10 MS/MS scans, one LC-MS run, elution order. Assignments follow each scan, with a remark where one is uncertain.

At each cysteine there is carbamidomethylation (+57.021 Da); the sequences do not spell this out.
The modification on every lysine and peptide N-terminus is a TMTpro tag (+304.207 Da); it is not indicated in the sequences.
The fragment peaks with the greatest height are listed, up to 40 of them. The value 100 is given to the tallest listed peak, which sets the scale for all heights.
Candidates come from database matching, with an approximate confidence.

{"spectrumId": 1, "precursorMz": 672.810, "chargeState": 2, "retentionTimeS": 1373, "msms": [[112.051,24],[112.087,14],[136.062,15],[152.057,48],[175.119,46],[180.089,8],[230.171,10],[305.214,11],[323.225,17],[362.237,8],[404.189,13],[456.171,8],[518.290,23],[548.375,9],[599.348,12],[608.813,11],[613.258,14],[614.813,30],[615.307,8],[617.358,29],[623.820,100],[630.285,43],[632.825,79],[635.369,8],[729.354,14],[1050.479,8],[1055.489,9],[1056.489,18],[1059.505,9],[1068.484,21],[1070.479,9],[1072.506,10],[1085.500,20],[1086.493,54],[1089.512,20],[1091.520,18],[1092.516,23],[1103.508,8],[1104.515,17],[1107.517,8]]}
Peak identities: 175.119 [y1 +R] | 404.189 [y3 +ND] | 630.285 [y5 +PE] | 729.354 [y6 +V] | 362.237 [b1 +G] | 613.258 [y5-NH3] | 518.290 [b3-H3PO4] | 617.358 [b4-H3PO4] | 623.820 [prec-H3PO4^2] | 456.171 [int PEND] | 112.087 [R-NH3 immonium] | 305.214 [whole tag]
Suggested sequence: GSS[Phospho]VPENDR
Reliability: 0.65
Close rivals: GS[Phospho]SVPENDR [0.35]
The peaks do not settle the modification site.
Measured neutral mass: 1343.605 Da

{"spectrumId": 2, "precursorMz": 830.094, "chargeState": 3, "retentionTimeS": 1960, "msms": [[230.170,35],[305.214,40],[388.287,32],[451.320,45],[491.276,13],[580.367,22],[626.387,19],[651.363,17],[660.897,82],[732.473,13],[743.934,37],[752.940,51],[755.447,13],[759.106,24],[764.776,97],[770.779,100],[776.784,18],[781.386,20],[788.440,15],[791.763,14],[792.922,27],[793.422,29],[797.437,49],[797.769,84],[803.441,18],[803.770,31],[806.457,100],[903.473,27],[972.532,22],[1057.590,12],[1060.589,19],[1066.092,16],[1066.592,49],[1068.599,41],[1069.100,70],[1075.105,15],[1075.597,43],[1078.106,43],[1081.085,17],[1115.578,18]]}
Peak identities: 451.320 [y1 +K] | 580.367 [y2 +E] | 806.457 [y4 +PE] | 491.276 [b2 +GE] | 626.387 [b6^2] | 788.440 [y4-H2O] | 972.532 [y6-H3PO4] | 660.897 [b7-H3PO4^2] | 792.922 [b9-H3PO4^2] | 797.437 [prec-H3PO4^3] | 305.214 [whole tag] | 793.422 [b9-H3PO4^2 isotope] | 797.769 [prec-H3PO4^3 isotope]
Suggested sequence: GEATKRS[Phospho]PS[Phospho]PEEK
Reliability: 0.99
Molecular formula: C82[13C]21H175N21[15N]6O38P2; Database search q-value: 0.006; Measured neutral mass: 2487.260 Da

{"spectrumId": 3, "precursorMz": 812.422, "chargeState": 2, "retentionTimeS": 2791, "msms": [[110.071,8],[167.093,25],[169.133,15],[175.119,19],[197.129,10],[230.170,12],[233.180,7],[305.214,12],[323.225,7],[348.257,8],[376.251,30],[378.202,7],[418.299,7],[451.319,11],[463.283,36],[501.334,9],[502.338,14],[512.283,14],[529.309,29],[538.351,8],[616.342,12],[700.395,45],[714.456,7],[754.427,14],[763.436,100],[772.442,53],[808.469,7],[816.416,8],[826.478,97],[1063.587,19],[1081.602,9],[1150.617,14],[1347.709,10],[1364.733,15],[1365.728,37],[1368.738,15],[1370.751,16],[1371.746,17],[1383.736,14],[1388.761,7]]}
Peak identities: 175.119 [y1 +R] | 529.309 [y5] | 616.342 [y6 +S] | 826.478 [y8 +PL] | 376.251 [b1 +A] | 463.283 [b2 +S] | 512.283 [y5-NH3] | 808.469 [y8-H2O] | 1063.587 [y11-H3PO4] | 1150.617 [y12-H3PO4] | 700.395 [b5-H3PO4] | 348.257 [a1] | 763.436 [prec-H3PO4^2] | 305.214 [whole tag]
Suggested sequence: ASPGT[Phospho]PLSPGSLR
Reliability: 0.99
Molecular formula: C61[13C]7H116N17[15N]2O24P; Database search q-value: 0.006; Measured neutral mass: 1622.829 Da

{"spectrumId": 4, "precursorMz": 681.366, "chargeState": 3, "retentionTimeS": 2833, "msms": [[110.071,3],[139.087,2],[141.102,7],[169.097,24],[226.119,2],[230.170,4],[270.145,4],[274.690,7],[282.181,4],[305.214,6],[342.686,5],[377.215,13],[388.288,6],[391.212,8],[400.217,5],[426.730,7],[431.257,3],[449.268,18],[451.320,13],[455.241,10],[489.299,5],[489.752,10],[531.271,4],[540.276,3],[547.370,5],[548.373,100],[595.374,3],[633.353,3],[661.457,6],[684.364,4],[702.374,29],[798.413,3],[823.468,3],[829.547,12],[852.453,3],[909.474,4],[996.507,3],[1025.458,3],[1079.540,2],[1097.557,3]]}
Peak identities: 451.320 [y1 +K] | 548.373 [y2 +P] | 274.690 [y2^2] | 661.457 [y3 +I] | 829.547 [y5 +PA] | 449.268 [b2 +GS] | 633.353 [b4 +PS] | 1025.458 [b8] | 431.257 [b2-H2O] | 702.374 [b5-H3PO4] | 141.102 [int PA-CO] | 169.097 [int PA] | 226.119 [int PAG] | 270.145 [int TPA] | 282.181 [int PAI] | 305.214 [whole tag]
Suggested sequence: GSPSS[Phospho]PAGSTPAIPK
Reliability: 0.95
Molecular formula: C74[13C]14H147N18[15N]4O30P; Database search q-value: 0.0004; Measured neutral mass: 2041.076 Da

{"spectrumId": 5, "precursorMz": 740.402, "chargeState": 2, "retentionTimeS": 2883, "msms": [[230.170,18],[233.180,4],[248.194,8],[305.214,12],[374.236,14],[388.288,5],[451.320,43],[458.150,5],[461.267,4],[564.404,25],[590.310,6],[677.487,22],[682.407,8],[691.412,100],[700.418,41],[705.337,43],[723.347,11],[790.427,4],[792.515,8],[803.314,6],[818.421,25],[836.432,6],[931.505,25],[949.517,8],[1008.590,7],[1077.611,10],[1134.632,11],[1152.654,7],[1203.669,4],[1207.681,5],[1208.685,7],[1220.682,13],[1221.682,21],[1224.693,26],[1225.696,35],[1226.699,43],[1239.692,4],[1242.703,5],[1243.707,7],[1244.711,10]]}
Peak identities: 451.320 [y1 +K] | 564.404 [y2 +I] | 677.487 [y3 +I] | 792.515 [y4 +D] | 1008.590 [y6 +SE] | 803.314 [b4] | 461.267 [b2-H3PO4] | 590.310 [b3-H3PO4] | 705.337 [b4-H3PO4] | 818.421 [b5-H3PO4] | 931.505 [b6-H3PO4] | 691.412 [prec-H3PO4^2] | 305.214 [whole tag]
Suggested sequence: S[Phospho]SEDIIK
Reliability: 0.80
Close rivals: S[Phospho]SEDILK [0.15]
Leucine and isoleucine cannot be told apart here.
Measured neutral mass: 1478.789 Da

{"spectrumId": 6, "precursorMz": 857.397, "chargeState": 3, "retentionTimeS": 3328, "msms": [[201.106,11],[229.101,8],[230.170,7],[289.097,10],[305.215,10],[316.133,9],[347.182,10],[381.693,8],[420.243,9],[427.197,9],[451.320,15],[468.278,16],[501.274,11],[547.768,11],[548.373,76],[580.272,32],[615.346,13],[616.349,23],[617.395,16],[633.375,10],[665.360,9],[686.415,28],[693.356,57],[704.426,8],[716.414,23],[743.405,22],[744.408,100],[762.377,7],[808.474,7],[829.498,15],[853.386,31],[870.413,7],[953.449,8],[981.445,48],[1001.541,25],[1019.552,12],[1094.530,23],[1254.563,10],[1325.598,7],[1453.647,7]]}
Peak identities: 451.320 [y1 +K] | 548.373 [y2 +P] | 420.243 [b1 +D] | 580.272 [b2 +C] | 693.356 [b3 +L] | 853.386 [b4 +C] | 981.445 [b5 +Q] | 1094.530 [b6 +L] | 1254.563 [b7 +C] | 1325.598 [b8 +A] | 1453.647 [b9 +Q] | 617.395 [y3-H3PO4] | 704.426 [y4-H3PO4] | 1019.552 [y7-H3PO4] | 665.360 [a3] | 953.449 [a5] | 201.106 [int PM-CO] | 229.101 [int PM] | 289.097 [int CQ] | 316.133 [int PMS] | 305.215 [whole tag]
Suggested sequence: DCLCQLCAQPMSSS[Phospho]PK
Reliability: 0.90
Close rivals: DCLCQLCAQPMSS[Phospho]SPK [0.05]
The peaks do not settle the modification site.
Molecular formula: C90[13C]14H175N24[15N]4O36PS4; Measured neutral mass: 2569.169 Da

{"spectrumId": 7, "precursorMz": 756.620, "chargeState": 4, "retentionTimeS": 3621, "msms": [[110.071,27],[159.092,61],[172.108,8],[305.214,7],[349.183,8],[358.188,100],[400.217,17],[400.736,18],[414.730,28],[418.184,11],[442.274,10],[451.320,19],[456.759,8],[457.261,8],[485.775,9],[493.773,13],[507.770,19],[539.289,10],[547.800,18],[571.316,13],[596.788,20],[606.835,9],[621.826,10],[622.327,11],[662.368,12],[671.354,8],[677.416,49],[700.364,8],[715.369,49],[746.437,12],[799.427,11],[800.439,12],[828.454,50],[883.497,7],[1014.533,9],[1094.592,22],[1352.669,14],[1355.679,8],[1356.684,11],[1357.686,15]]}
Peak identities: 451.320 [y1 +K] | 677.416 [y3 +PE] | 596.788 [y7^2] | 442.274 [b1 +H] | 715.369 [b4 +GTD] | 358.188 [b4^2] | 828.454 [b5 +L] | 414.730 [b5^2] | 1014.533 [b6 +W] | 507.770 [b6^2] | 621.826 [b8^2 +ID] | 1356.684 [b9 +N] | 746.437 [y4-H3PO4] | 883.497 [y5-H3PO4] | 1094.592 [y7-H3PO4] | 547.800 [y7-H3PO4^2] | 349.183 [b4-H2O^2] | 110.071 [H immonium] | 159.092 [W immonium] | 305.214 [whole tag] | 622.327 [b8^2 isotope] | 1357.686 [b9 isotope]
Suggested sequence: HGTDLWIDNMSSAVPNHS[Phospho]PEK
Reliability: 0.99
Molecular formula: C116[13C]14H202N31[15N]4O43PS; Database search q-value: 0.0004; Measured neutral mass: 3022.451 Da

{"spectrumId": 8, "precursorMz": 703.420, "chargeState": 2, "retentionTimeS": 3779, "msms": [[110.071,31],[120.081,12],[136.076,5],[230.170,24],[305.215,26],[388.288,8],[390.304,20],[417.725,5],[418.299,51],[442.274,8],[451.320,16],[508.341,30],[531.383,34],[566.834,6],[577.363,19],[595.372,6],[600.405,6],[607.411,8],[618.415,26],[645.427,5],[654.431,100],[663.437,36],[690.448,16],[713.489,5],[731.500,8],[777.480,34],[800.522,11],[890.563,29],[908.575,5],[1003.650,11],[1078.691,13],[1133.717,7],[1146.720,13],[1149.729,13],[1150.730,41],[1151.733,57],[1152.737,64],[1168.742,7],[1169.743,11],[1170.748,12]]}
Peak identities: 451.320 [y1 +K] | 508.341 [y2 +G] | 418.299 [b1 +L] | 531.383 [b2 +L] | 618.415 [b3 +S] | 731.500 [b4 +I] | 577.363 [y3-H3PO4] | 690.448 [y4-H3PO4] | 777.480 [y5-H3PO4] | 890.563 [y6-H3PO4] | 600.405 [b3-H2O] | 713.489 [b4-H2O] | 800.522 [b5-H3PO4] | 390.304 [a1] | 654.431 [prec-H3PO4^2] | 305.215 [whole tag]
Suggested sequence: LLSIS[Phospho]GK
Reliability: 0.70
Close rivals: LLSLS[Phospho]GK [0.25]
Leucine and isoleucine cannot be told apart here.
Measured neutral mass: 1404.825 Da

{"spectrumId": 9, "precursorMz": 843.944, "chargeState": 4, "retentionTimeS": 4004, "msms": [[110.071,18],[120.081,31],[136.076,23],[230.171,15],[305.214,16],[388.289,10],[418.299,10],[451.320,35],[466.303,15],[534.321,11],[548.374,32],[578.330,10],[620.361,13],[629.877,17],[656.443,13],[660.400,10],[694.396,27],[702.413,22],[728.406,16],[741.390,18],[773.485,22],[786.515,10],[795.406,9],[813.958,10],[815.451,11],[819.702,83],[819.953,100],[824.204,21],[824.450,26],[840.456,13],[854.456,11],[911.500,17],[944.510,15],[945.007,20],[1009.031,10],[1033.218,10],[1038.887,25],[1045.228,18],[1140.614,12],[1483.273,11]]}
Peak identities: 451.320 [y1 +K] | 466.303 [y5^2] | 629.877 [y8^2 +PTE] | 694.396 [y9^2 +E] | 620.361 [b10^2] | 786.515 [y4-NH3] | 945.007 [y14-H3PO4^2] | 656.443 [b3-NH3] | 728.406 [b12-H3PO4^2] | 944.510 [b16-H3PO4^2] | 1009.031 [b17-H3PO4^2] | 120.081 [F immonium] | 305.214 [whole tag]
Suggested sequence: VLRPPGGGSNFS[Phospho]LGFDEPTEQPVRK
Reliability: 0.85
Close rivals: something unlisted [0.15]
Molecular formula: C135[13C]14H237N36[15N]4O46P; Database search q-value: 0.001; Measured neutral mass: 3371.747 Da

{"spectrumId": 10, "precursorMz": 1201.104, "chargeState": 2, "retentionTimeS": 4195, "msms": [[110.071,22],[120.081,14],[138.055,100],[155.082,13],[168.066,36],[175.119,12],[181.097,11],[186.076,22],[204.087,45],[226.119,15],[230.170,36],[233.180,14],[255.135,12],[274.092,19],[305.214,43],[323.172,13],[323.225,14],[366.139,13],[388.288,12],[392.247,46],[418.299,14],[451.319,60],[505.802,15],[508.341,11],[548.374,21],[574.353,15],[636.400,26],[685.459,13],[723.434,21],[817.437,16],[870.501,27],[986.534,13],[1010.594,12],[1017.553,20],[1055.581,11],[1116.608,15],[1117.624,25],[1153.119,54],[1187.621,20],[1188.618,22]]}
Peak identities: 451.319 [y1 +K] | 636.400 [y3 +GQ] | 723.434 [y4 +S] | 870.501 [y5 +F] | 392.247 [b1 +S] | 574.353 [b3-H3PO4] | 817.437 [b5-H3PO4] | 1017.553 [b7-H3PO4] | 120.081 [F immonium] | 305.214 [whole tag]
Suggested sequence: SIS[Phospho]ENSLVAMDFSGQK
Reliability: 0.95
Molecular formula: C88[13C]14H168N21[15N]4O36PS; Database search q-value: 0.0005; Measured neutral mass: 2400.193 Da

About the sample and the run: Origin (species): Homo sapiens. Recorded for this sample: strain: HEC-50B; material: cells; time: 12 days culture; extract: phosphopeptides (Fe-NTA enrichment); mixed conditions: wild type and MAPK14 knockout, 2D monolayer and 3D spheroid; fraction: 2. Digestion: trypsin. Recorded with HCD fragmentation (instrument: Orbitrap Exploris 480).